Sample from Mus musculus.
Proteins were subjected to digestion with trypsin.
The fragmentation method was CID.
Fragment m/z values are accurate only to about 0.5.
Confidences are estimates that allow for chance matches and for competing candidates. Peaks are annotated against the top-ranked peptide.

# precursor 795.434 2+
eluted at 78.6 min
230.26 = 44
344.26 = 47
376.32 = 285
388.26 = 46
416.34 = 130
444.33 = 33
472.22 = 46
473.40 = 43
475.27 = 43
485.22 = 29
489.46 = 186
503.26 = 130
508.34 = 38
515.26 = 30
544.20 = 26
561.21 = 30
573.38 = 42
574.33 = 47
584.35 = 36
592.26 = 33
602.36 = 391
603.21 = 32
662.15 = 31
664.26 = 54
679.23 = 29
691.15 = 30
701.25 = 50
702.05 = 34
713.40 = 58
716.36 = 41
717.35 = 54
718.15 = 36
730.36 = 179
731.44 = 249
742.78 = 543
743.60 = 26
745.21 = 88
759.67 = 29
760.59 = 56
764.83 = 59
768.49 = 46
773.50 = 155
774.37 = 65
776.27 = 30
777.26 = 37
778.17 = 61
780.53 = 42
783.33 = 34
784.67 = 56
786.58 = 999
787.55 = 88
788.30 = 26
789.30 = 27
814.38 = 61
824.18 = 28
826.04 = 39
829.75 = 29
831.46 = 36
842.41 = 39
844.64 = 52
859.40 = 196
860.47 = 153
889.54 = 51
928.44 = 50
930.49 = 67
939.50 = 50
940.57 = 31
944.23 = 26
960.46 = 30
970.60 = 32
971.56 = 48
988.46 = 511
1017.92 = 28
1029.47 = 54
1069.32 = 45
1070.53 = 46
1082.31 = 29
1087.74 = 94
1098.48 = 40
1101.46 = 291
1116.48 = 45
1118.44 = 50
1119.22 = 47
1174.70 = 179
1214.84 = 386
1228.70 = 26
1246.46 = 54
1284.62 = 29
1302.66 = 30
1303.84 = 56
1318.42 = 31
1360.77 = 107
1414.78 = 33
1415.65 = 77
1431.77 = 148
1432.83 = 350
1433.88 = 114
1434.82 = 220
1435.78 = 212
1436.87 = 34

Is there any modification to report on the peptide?
Yes, report a TMT 6/10/11-plex tag on the N-terminus.

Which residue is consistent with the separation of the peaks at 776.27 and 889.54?
The peaks are 113.27 apart, matching leucine or isoleucine (L/I) with residue mass 113.08.

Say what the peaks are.
b1 at 344.26, a2 at 444.33, b2 at 472.22, y4 at 561.21, b3 at 573.38, b4 at 701.25, y6 at 776.27, p-H2O++ at 786.58, b5 at 814.38, y7 at 889.54, b6 at 928.44, b7 at 1029.47, b8-H2O at 1098.48, y9-NH3 at 1101.46, b8 at 1116.48, y10-H2O at 1228.70, b9-H2O at 1284.62, b9 at 1302.66, b10 at 1415.65

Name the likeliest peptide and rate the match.
* [+229.1629]-NQTQLNTSWLR - 99%

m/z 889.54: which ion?
mz=889.54; ion=y7; description=the last 7 residues (LNTSWLR), charge 1+